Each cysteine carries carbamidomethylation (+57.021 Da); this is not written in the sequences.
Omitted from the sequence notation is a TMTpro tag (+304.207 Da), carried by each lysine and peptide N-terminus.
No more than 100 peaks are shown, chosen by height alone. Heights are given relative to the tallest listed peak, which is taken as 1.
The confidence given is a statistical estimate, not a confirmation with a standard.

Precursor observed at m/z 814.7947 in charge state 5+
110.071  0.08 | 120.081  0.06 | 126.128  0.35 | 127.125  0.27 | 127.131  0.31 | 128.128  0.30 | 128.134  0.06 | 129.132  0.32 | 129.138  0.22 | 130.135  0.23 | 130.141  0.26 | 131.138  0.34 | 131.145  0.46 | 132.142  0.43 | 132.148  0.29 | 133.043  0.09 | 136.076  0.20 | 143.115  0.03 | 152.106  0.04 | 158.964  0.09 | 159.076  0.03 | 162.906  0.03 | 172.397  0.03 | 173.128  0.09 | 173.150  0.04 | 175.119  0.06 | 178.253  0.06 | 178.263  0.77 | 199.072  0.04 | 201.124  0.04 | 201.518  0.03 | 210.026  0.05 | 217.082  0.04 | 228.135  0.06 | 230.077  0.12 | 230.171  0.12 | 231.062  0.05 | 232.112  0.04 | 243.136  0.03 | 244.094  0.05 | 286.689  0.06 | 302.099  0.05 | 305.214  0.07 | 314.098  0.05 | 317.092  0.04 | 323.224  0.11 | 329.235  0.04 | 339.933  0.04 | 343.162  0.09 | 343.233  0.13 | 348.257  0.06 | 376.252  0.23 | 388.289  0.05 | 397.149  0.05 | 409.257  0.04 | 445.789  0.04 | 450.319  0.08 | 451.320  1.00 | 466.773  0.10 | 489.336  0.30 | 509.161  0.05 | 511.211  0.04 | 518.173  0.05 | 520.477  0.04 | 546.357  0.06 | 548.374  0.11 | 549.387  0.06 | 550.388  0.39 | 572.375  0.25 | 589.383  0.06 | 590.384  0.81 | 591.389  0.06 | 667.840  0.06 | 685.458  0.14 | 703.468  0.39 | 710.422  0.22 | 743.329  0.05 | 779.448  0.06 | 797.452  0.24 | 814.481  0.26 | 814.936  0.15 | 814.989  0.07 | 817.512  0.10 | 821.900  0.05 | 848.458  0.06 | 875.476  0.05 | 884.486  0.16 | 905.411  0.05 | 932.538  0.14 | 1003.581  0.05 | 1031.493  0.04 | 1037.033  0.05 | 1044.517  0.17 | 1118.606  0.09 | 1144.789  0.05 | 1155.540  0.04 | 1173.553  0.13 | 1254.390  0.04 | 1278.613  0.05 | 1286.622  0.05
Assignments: reporter 126.13, reporter 127.13, reporter 127.13, reporter 128.13, reporter 128.13, reporter 129.13, reporter 129.14, reporter 130.14, reporter 130.14, reporter 131.14, reporter 131.15, reporter 132.14, reporter 132.15, immonium C(cam) 133.04, immonium Y 136.08, internal-GT 159.08, internal-TV-28 173.13, internal-DT-18 199.07, internal-TV 201.12, internal-DT 217.08, internal-IN 228.14, internal-ND 230.08, internal-DD 231.06, internal-LE 243.14, internal-EN 244.09, internal-DAD 302.10, tag ion 305.21, internal-IND 343.16, a(1) 348.26, b(1) 376.25, y(1) 451.32, b(2) 489.34, y(2) 550.39, b(3)-18 572.38, b(3) 590.38, b(3) isotope 591.39, b(4)-18 685.46, b(4) 703.47, y(3) 710.42, y(4)-18 779.45, y(4) 797.45, b(5) 817.51, y(5) 884.49, b(6) 932.54, b(7) 1003.58, y(6) 1044.52, b(8) 1118.61, y(7)-18 1155.54, y(7) 1173.55
Top hit: ALTINDADDTDAGTYTVTVENANNLECSSCVK [secure]
Monoisotopic mass: 4068.9389 Da
Matched intensity: 72%
Bonds covered: 15 of 31
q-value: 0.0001
Protein: Titin (Ttn, A2ASS6)
Taxon: Mus musculus
Observed mass: 4068.937 Da

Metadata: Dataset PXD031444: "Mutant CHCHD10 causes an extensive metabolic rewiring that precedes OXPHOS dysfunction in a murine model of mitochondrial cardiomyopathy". Taxon: Mus musculus. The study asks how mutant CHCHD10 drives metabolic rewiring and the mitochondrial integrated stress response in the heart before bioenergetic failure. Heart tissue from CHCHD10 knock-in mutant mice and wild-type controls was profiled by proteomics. Experimental condition: material: heart. The proteins had been digested by trypsin. Instrument: Orbitrap Fusion Lumos; fragmentation: HCD.